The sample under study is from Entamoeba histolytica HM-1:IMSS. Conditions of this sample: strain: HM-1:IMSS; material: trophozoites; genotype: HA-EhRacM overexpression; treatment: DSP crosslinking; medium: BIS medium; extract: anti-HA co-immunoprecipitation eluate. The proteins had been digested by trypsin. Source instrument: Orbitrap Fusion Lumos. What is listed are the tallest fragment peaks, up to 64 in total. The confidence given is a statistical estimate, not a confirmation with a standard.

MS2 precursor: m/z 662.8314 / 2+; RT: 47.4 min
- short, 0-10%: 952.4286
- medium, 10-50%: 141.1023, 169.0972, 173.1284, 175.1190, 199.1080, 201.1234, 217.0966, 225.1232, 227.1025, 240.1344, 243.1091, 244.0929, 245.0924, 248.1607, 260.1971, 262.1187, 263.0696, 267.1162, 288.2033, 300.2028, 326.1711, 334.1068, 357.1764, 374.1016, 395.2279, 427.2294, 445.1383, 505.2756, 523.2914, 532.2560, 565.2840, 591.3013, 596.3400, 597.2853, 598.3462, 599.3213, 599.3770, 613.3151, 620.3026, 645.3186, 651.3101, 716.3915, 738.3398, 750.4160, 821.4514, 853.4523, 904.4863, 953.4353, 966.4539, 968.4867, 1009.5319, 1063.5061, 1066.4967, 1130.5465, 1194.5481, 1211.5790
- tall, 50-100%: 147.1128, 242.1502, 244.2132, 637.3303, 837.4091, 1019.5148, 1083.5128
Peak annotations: y1 at 147.1128 | y2 at 248.1607 | y3 at 395.2279 | y4 at 523.2914 | y5 at 637.3303 | y6 at 750.4160 | y7 at 821.4514 | y8 at 968.4867 | y9 at 1083.5128 | y10 at 1211.5790 | b2 at 242.1502 | b3 at 357.1764 | y4-H2O at 505.2756 | y5-NH3 at 620.3026 | y8-CH4SO at 904.4863 | y9-CH4SO at 1019.5148 | y9-NH3 at 1066.4967 | y10-NH3 at 1194.5481 | y10-H2O 2+ at 597.2853 | b2-NH3 at 225.1232 | internal DM[Oxidation]A at 334.1068 | internal AINQ at 427.2294
Assignment: IQDM[Oxidation]AINQFTK
Conf.: 0.99
Precursor error: -0.8 ppm | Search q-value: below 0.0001 | From protein: Uncharacterized protein (EHI_000570, C4LZA8) | Location: 148-158 | Measured neutral mass: 1323.648 Da | Order not fixed by the main ion series: none